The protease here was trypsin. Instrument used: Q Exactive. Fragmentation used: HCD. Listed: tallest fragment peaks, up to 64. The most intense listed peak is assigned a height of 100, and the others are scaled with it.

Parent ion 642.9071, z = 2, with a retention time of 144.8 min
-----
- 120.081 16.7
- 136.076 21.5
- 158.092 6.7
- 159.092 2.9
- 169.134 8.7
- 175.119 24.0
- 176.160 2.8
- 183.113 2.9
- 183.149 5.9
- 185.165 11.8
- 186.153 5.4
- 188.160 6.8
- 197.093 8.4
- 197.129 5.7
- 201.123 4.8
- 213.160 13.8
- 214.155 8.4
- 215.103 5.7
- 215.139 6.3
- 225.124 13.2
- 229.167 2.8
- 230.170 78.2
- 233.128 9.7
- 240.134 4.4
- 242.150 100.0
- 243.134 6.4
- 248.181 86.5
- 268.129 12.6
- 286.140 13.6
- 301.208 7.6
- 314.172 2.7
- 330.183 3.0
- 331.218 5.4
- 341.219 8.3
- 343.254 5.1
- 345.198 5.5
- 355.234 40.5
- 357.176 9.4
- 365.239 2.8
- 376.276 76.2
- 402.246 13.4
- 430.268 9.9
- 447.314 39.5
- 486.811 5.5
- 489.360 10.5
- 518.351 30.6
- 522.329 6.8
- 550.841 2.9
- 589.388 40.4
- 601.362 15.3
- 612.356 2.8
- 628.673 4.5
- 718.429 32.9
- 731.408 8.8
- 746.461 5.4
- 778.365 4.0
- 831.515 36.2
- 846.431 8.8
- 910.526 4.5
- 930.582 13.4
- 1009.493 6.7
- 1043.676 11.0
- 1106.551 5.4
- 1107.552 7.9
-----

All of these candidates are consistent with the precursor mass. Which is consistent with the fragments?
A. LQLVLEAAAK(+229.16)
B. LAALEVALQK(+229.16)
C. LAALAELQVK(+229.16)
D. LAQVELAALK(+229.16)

A, sequence LQLVLEAAAK(+229.16).

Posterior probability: 99%
What each peak is: 242.150 b2, 230.170 intact tag, 376.276 y1, 355.234 b3, 589.388 y4, 447.314 y2, 831.515 y6, 718.429 y5, 518.351 y3, 213.160 internal-LV, 930.582 y7, 225.124 b2-NH3, 185.165 internal-LV-CO, 1043.676 y8, 214.155 a2, 341.219 internal-QLV, 243.134 internal-LE, 215.139 internal-LE-CO, 314.172 internal-LEA